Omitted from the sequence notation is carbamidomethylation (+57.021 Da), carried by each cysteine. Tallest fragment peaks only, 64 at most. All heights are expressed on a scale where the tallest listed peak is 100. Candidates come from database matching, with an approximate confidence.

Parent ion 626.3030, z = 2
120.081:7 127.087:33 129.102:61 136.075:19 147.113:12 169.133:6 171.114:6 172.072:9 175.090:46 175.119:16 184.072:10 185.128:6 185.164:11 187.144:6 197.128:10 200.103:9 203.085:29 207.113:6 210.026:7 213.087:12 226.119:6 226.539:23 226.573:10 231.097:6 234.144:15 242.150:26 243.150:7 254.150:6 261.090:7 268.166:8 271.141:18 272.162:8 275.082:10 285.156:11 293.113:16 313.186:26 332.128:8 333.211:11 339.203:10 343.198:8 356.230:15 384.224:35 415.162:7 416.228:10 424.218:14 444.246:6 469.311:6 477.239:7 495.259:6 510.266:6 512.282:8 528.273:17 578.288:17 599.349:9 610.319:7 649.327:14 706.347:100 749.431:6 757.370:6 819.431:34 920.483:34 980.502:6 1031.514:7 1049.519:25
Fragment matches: {"y(1)+ +R": 175.12, "y(4)+ +QSS": 477.24, "y(5)+ +T": 578.29, "y(6)+ +A": 649.33, "y(7)+ +G": 706.35, "y(8)+ +L": 819.43, "y(9)+ +T": 920.48, "y(10)+ +E": 1049.52, "b(2)+ +AM": 203.09, "b(3)+ +E": 332.13, "y(10)-H2O+": 1031.51, "b(4)-H2O+": 415.16, "a(2)+": 175.09, "LGA internal": 242.15, "TLG-H2O internal": 254.15, "TLG internal": 272.16, "TLGA internal": 343.20}
Peptide call: AMETLGATQSSR
Match probability: 0.99
Mods: none
Molecular formula: C49H86N16O20S
Monoisotopic mass: 1250.5925 Da
Explained intensity: 41%
Protein match: Membrane protein (Ferpe_1122, H9UCI0)
Residues: 234-245
Organism: Fervidobacterium pennivorans

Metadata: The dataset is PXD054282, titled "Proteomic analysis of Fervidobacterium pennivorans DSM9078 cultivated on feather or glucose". Species sampled: Fervidobacterium pennivorans DSM 9078. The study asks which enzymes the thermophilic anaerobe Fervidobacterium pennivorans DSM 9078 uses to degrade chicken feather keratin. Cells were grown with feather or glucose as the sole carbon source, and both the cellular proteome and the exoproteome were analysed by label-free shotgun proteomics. Experimental condition: strain: DSM 9078; genome: CP003260. Protease: trypsin. Spectra from Orbitrap Exploris 480.